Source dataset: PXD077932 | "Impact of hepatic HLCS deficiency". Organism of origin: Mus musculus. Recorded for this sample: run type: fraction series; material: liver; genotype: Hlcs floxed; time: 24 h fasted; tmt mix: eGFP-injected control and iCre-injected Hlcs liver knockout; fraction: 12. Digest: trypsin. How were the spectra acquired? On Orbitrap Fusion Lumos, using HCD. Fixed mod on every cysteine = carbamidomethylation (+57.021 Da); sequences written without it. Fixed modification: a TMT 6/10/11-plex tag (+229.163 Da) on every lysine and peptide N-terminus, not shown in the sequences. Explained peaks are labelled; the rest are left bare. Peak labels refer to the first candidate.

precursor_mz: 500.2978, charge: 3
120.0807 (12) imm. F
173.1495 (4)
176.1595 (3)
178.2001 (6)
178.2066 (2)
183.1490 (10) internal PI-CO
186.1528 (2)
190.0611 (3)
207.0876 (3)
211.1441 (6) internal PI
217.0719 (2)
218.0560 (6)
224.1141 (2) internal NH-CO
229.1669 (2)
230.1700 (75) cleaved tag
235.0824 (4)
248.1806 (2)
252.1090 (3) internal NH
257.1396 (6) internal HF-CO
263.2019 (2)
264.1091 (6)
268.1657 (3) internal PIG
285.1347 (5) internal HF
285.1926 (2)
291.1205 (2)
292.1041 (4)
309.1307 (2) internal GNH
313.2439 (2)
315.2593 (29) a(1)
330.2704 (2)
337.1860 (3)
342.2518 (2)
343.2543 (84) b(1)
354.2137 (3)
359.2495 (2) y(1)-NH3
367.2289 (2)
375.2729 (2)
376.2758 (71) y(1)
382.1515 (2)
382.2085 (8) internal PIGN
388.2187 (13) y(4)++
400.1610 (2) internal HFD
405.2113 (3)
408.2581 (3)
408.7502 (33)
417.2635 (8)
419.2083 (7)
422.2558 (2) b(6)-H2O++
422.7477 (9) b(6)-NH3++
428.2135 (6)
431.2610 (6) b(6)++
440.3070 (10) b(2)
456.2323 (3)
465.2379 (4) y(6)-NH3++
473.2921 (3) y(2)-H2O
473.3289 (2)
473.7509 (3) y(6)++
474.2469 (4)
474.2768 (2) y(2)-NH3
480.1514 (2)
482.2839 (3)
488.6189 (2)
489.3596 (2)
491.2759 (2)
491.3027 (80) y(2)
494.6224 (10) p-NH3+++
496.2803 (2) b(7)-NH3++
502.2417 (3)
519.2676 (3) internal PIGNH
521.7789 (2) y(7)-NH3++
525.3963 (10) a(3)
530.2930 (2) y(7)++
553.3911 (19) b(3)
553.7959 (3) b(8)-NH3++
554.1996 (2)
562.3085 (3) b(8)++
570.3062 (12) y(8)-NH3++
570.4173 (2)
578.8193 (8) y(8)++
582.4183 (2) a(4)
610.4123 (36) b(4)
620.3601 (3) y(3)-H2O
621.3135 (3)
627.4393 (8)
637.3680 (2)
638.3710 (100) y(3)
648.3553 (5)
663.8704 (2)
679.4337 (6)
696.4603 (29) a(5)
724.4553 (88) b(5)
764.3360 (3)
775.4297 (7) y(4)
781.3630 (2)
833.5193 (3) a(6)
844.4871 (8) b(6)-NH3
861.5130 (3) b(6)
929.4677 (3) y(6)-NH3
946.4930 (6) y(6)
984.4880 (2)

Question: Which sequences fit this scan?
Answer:
* LPIGNHFDK	99%

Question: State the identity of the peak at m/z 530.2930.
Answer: That peak, m/z 530.2930, is y(7)++: the last 7 residues (IGNHFDK), charge 2+.

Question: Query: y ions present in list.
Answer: y1, y2, y3, y4, y6, y7 and y8.

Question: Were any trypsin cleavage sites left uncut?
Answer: Missed cleavages: none.